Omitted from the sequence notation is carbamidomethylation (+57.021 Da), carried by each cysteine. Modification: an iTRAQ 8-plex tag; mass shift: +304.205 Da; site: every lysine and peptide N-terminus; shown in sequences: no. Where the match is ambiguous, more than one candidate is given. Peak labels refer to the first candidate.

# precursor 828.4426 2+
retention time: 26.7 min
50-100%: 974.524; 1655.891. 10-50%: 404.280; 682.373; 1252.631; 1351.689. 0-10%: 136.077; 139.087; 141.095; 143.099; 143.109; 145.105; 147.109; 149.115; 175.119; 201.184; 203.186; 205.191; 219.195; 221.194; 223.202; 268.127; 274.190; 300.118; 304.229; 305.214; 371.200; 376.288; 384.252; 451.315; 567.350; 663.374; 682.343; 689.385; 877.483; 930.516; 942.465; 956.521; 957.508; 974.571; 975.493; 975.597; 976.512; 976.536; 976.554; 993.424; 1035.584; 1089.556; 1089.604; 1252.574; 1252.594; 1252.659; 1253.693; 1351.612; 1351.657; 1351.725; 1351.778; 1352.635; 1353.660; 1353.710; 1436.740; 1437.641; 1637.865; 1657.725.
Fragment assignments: y1 175.119; y2 274.190; y6 689.385; y8 877.483; y9 974.524; y10 1089.556; y11 1252.631; b1 404.280; b2 567.350; b3 682.373; y3-NH3 371.200; y9-H2O 956.521; y9-NH3 957.508; a1 376.288; precursor 1655.891; int. DPS 300.118; imm Y 136.077; intact tag 305.214
Proposed peptides: {"VYDPSTSTLNVR": "99%"}
Chemical formula: C65[13C]7H118N19[15N]O24
Theoretical neutral mass: 1654.8833 Da
Precursor error: -7.6 ppm
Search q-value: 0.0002
From protein: Collagen type XII alpha 1 chain (COL12A1, A0ABI7XGY5)
Organism: Felis catus
Order not shown by the fragments: S5-T6, S7-N10

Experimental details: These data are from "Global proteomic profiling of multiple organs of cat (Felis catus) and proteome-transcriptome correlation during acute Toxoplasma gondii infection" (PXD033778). Taxonomy: Felis catus. Peptides were generated by digestion with trypsin. Instrument = TripleTOF 5600.